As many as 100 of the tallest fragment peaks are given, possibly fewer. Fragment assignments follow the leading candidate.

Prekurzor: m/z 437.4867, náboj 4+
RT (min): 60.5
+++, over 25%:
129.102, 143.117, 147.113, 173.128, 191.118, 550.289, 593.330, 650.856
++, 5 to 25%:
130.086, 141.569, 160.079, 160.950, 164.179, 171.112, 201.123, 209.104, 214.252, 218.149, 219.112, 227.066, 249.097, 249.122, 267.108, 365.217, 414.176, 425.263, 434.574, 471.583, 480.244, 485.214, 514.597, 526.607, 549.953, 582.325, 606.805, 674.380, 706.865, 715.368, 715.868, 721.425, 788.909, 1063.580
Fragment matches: 147.113 = y1 +K, 218.149 = y2 +A, 365.217 = y3 +F, 480.244 = y4 +D, 593.330 = y5 +I, 721.425 = y6 +K, 425.263 = y7^2 +K, 582.325 = y10^2 +ANE, 650.856 = y11^2 +H, 715.368 = y12^2 +E, 788.909 = y13^2 +F, 549.953 = y14^3 +A, 171.112 = b2 +VA, 129.102 = y1-H2O, 130.086 = y1-NH3, 201.123 = y2-NH3, 706.865 = y12-NH3^2, 143.117 = a2, 191.118 = internal AF-CO, 209.104 = internal HA, 219.112 = internal AF, 249.097 = internal EH-H2O, 267.108 = internal EH, 414.176 = internal FEH, 485.214 = internal AFEH, 715.868 = y12^2 13C
Proposed sequence: VAFEHANEKKIDFAK (0.99)
Formula: C80H123N21O23
Calculated monoisotopic mass: 1745.9101 Da
Matched intensity: 70%
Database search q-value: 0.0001
Stretches of unproven order: A6-E8

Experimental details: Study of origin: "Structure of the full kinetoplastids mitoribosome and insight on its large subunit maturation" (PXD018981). Organisms in this study: Leishmania tarentolae and Trypanosoma cruzi cruzi. The protease used was trypsin. Instrument used: Q Exactive.